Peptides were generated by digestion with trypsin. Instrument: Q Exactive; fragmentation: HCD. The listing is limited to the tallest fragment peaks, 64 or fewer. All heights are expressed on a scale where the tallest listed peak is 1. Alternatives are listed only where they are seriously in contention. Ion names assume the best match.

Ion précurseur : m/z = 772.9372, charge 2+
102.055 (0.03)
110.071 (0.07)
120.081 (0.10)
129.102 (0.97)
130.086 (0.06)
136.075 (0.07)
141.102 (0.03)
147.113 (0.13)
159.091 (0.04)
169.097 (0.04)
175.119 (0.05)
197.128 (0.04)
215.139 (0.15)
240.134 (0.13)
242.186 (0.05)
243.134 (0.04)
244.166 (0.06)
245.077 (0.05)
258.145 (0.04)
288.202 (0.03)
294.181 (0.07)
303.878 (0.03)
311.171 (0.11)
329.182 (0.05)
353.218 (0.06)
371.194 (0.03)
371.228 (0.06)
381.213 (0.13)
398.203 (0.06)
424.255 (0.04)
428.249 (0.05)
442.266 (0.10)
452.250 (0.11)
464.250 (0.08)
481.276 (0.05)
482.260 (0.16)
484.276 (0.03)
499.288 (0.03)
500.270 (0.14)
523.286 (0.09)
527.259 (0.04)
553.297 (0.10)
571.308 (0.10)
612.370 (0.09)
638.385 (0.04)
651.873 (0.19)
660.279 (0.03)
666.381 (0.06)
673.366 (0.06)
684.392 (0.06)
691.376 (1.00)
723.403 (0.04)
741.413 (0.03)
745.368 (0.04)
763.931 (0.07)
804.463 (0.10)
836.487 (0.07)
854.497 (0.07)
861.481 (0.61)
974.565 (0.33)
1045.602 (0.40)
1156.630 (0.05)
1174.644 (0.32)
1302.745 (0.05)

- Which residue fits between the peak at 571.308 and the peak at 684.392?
  The gap comes to 113.084. The residue that fits is leucine or isoleucine (L/I), residue mass 113.084.

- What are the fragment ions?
  - 147.11: y1 +K
- 294.18: y2 +F
- 381.21: y3 +S
- 452.25: y4 +A
- 523.29: y5 +A
- 691.38: y7 +PA
- 804.46: y8 +I
- 861.48: y9 +G
- 974.57: y10 +L
- 1045.60: y11 +A
- 1174.64: y12 +E
- 1302.75: y13 +K
- 651.87: y13++
- 243.13: b2 +EL
- 371.23: b3 +K
- 500.27: b4 +E
- 571.31: b5 +A
- 684.39: b6 +L
- 741.41: b7 +G
- 854.50: b8 +I
- 129.10: y1-H2O
- 130.09: y1-NH3
- 673.37: y7-H2O
- 1156.63: y12-H2O
- 353.22: b3-H2O
- 482.26: b4-H2O
- 553.30: b5-H2O
- 666.38: b6-H2O
- 723.40: b7-H2O
- 836.49: b8-H2O
- 102.06: a1
- 215.14: a2
- 763.93: p-H2O++
- 141.10: internal PA-CO
- 169.10: internal PA
- 240.13: internal PAA
- 242.19: internal LK
- 258.15: internal KE
- 311.17: internal PAAA
- 329.18: internal KEA
- 371.19: internal EALG
- 398.20: internal PAAAS
- 442.27: internal LKEA
- 120.08: imm. F

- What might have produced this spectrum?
  ELKEALGIPAAASFK (prob. 0.99)

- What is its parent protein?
  Bifunctional purine biosynthesis protein ATIC (ATIC, P31939), residues 252 to 266.

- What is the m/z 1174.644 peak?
  m/z: 1174.644 | Ion: y12 | Description: the last 12 residues (EALGIPAAASFK), charge 1+